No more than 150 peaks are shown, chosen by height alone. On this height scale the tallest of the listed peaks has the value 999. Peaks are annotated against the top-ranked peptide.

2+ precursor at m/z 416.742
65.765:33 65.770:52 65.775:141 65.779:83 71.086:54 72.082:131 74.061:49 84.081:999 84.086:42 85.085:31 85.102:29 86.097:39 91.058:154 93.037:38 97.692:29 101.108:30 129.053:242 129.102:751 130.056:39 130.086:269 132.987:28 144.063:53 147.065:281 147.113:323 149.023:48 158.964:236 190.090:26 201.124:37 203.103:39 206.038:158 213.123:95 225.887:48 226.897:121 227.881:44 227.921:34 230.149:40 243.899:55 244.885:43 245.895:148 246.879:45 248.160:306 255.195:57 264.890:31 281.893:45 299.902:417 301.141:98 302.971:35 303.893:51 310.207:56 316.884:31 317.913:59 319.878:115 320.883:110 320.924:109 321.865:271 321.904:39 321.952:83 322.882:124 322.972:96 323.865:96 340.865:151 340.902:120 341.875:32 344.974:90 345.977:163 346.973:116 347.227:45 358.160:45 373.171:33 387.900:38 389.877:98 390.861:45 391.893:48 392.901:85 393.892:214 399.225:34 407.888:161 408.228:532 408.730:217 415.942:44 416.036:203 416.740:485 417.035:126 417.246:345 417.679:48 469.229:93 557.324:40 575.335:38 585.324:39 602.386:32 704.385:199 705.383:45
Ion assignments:
- y1 +K, 147.113
- y2 +T, 248.160
- y3 +V, 347.227
- y5 +DI, 575.335
- y6 +E, 704.385
- b3 +KED, 373.171
- b5 +IV, 585.324
- y1-H2O, 129.102
- y1-NH3, 130.086
- y5-H2O, 557.324
- b4-NH3, 469.229
- a1, 101.108
- a2, 230.149
- p-NH3++, 408.228
- p++, 416.740
- internal EDI, 358.160
- imm. V, 72.082
- imm. T, 74.061
- imm. K-NH3, 84.081
- imm. L/I, 86.097
- imm. K-NH3 M+1, 85.085
- p-NH3++ M+1, 408.730
- p++ M+1, 417.246
- y6 M+1, 705.383
Suggested sequence: KEDIVTK (0.98)
Chemical formula: C36H65N9O13
Theoretical neutral mass: 831.4702 Da
Bonds covered: 6 of 6
Neutral mass: 831.469 Da
Order not fixed by the main ion series: none

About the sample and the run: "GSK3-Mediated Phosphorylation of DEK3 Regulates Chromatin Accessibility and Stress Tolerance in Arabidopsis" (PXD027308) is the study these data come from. organism=Arabidopsis thaliana. Experimental condition: material: seedling nuclei; time: 10 days old; treatment: GFP immunoprecipitation; extract: anti-GFP pull-down of cross-linked nuclear extract. Digestion of the proteins employed trypsin. Instrument: Q Exactive, HCD.